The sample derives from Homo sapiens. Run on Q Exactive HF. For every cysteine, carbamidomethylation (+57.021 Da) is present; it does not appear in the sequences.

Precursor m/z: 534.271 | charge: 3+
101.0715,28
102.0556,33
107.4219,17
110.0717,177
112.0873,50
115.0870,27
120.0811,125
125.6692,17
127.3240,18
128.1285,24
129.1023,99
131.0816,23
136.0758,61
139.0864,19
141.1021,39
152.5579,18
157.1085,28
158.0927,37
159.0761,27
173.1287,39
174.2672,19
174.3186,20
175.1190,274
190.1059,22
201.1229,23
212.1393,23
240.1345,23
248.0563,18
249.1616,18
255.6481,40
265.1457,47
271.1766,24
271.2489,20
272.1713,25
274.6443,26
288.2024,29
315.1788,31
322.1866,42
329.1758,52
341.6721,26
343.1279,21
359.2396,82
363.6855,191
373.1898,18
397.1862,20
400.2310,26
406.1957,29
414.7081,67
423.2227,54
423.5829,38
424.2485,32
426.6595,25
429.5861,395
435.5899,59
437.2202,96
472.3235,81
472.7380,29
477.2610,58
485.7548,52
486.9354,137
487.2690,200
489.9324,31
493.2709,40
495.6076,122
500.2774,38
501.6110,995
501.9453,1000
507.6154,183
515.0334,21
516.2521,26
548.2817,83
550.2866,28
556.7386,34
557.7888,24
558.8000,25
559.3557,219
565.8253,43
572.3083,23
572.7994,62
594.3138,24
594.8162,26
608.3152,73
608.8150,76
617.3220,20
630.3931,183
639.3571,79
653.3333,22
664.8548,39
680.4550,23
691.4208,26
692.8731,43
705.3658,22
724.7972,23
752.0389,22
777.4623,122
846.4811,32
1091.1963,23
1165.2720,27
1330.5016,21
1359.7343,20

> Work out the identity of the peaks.
175.1190 -> y1 +R, 288.2024 -> y2 +L, 359.2396 -> y3 +A, 472.3235 -> y4 +L, 559.3557 -> y5 +S, 630.3931 -> y6 +A, 777.4623 -> y7 +F, 472.7380 -> y8++ +S(+79.97), 265.1457 -> b4++, 329.1758 -> b5++ +Q, 157.1085 -> y1-H2O, 158.0927 -> y1-NH3, 271.1766 -> y2-NH3, 846.4811 -> y8-H3PO4, 565.8253 -> y10-H3PO4++, 363.6855 -> b6-H3PO4++, 437.2202 -> b7-H3PO4++, 516.2521 -> b9-H3PO4++, 572.7994 -> b10-H3PO4++, 608.3152 -> b11-H3PO4++, 664.8548 -> b12-H3PO4++, 501.6110 -> precursor-H3PO4+++, 131.0816 -> int. AS-CO, 159.0761 -> int. AS, 173.1287 -> int. SL-CO, 201.1229 -> int. SL, 101.0715 -> imm. Q, 112.0873 -> imm. R-NH3, 120.0811 -> imm. F, 501.9453 -> precursor-H3PO4+++ iso1, 608.8150 -> b11-H3PO4++ iso1

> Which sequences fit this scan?
TDRRQS(+79.97)FASLALR, 99%